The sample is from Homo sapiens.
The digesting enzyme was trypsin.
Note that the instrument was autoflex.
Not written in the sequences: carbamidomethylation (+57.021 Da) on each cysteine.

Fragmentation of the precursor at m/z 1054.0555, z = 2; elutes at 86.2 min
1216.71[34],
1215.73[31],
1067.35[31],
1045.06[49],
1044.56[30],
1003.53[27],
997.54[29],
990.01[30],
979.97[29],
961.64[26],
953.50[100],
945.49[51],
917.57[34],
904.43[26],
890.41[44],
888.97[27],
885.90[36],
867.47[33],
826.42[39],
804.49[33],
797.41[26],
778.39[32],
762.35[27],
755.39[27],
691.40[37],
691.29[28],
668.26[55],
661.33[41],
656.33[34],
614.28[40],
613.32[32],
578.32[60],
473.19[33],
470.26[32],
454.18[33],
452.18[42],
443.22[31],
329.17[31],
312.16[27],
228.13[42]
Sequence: LNEIVDAANAVISHIDQTAL 75%; or something unlisted 25%
Fragment assignments: 797.41 y7, 997.54 y9, 228.13 b2, 470.26 b4, 755.39 b7, 826.42 b8, 979.97 b19-NH3++, 329.17 a3, 1045.06 prec-H2O++